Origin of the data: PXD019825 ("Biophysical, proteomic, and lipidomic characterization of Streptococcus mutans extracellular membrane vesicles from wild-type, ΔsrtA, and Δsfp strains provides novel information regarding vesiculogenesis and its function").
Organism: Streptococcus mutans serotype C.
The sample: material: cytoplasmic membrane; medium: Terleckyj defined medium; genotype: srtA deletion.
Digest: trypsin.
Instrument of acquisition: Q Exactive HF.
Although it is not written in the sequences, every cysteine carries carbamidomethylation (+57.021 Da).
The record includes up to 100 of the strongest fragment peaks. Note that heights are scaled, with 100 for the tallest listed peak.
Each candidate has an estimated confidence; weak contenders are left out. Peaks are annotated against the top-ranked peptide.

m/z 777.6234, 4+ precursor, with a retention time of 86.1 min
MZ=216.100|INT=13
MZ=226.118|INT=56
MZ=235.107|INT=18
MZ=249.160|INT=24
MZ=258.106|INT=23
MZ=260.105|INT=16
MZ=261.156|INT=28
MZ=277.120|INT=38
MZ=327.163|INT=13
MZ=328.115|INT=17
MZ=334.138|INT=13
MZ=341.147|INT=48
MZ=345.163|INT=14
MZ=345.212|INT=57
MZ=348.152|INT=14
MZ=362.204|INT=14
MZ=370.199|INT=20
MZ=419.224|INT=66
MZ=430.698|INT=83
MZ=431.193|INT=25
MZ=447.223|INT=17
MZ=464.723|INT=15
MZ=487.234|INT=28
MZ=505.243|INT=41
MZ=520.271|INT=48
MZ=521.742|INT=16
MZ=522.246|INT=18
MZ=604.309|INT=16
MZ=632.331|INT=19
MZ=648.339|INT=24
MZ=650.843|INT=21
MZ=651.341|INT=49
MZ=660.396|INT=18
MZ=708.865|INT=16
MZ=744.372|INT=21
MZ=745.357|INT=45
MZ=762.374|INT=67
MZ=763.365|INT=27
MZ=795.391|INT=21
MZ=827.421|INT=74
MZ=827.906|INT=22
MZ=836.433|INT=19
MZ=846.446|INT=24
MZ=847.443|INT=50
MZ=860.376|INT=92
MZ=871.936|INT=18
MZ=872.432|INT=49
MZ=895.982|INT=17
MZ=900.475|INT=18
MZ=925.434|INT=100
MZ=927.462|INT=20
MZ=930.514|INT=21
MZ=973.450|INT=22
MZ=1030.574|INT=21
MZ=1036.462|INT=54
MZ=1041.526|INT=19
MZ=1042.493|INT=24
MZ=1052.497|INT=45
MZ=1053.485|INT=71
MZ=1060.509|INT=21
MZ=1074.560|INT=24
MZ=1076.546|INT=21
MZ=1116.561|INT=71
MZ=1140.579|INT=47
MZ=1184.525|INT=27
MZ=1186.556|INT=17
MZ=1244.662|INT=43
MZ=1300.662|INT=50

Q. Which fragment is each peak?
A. y2 +NK 261.156, y3 +T 362.204, y4 +G 419.224, y5 +T 520.271, y6 +Q 648.339, y7 +N 762.374, y8 +Y 925.434, y9 +Q 1053.485, y10 +M 1184.525, b8 827.421, b10 +VD 1041.526, b11 +V 1140.579, b13²⁺ +FE 708.865, b14²⁺ +A 744.372, y7-NH3 745.357, y9-NH3 1036.462, b16-H2O²⁺ 836.433, b17-H2O²⁺ 871.936, b17-NH3²⁺ 872.432, internal-FEA 348.152, internal-VFEA 447.223

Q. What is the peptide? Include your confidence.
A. ANKGNKDVVDVFEATTAYMQYNQTGTNK (prob. 0.99)

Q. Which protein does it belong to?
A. Peptide ABC transporter substrate-binding protein (IGS65_006550, A0AAX1K1D8), residues 283 to 310.

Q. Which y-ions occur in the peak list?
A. y2, y3, y4, y5, y6, y7, y8, y9 and y10.

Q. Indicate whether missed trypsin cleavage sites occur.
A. Missed sites: 2, after K3 and K6.